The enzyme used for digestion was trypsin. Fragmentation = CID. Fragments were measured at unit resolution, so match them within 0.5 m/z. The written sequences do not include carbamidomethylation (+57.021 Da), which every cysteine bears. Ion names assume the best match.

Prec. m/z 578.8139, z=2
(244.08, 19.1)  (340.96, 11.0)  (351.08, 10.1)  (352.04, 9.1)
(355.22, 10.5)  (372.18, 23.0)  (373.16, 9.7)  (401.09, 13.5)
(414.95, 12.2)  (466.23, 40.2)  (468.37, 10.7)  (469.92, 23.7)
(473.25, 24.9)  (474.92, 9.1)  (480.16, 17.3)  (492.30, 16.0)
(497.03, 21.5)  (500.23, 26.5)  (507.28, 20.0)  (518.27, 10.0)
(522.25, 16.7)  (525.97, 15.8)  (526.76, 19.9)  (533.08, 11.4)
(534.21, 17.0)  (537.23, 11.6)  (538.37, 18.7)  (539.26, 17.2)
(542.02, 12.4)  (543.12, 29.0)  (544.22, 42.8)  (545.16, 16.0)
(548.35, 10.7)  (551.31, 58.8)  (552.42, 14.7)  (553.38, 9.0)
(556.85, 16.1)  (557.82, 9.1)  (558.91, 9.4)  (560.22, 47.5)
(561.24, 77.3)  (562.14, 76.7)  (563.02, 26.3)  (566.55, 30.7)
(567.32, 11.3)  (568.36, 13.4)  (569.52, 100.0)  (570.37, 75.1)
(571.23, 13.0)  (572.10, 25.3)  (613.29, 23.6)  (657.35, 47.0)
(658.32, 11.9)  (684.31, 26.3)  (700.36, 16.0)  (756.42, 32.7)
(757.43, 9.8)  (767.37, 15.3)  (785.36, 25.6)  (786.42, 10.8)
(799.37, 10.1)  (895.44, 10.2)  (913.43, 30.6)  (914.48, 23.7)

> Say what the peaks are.
244.08 = y2+; 372.18 = y3+; 473.25 = y4+; 544.22 = y5+; 657.35 = y6+; 756.42 = y7+; 401.09 = b4+; 500.23 = b5+; 613.29 = b6+; 684.31 = b7+; 785.36 = b8+; 913.43 = b9+; 767.37 = b8-H2O+; 895.44 = b9-H2O+; 569.52 = precursor-H2O++; 545.16 = y5+ isotope; 658.32 = y6+ isotope; 757.43 = y7+ isotope; 786.42 = b8+ isotope

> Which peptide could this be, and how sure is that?
ADDVVLATQPK
Reliability: confident, 99%

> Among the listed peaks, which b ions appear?
b4, b5, b6, b7, b8 and b9.

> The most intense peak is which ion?
What appears at m/z 569.52 is precursor-H2O++, namely the whole peptide after loss of water.

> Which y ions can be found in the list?
y2, y3, y4, y5, y6 and y7.